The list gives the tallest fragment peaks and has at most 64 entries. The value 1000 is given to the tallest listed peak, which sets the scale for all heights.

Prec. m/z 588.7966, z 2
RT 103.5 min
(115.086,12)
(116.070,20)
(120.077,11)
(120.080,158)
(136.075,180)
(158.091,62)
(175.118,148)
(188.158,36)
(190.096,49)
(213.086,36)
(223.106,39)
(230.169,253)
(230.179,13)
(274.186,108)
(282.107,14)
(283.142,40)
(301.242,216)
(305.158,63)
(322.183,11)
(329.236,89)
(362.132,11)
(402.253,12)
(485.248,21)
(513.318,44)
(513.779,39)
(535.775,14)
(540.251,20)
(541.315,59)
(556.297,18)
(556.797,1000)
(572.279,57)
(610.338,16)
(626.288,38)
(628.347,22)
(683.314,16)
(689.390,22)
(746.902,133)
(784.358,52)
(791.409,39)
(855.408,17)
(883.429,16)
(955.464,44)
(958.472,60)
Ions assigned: y1 +R (175.118); y2 +F (322.183); y3 +Y (485.248); y4 +S (572.279); b1 +[TMT6plex]-V (329.236); b5 (855.408); y1-NH3 (158.091); y2-NH3 (305.158); y5-H2O (683.314); y6-CH4SO (784.358); b3-CH4SO (541.315); b4-CH4SO (628.347); b5-CH4SO (791.409); a1 (301.242); parent-CH4SO^2 (556.797); imm(F) (120.080); imm(Y) (136.075); cleaved tag (230.169)
Putative IDs:
1) [TMT6plex]-VM[Oxidation]ESYFR (0.99)
Elemental formula: C50[13C]4H82N11[15N]O15S | Theoretical neutral mass: 1175.5848 Da | Mass error: -5.2 ppm | Explained intensity: 74% | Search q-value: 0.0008 | Order not shown by the fragments: M2-E3

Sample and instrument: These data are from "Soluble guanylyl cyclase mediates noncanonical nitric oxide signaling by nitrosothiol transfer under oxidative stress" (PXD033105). The study's record names Mus musculus and Rattus norvegicus. The digest was prepared with trypsin. Acquisition was done on Q Exactive HF.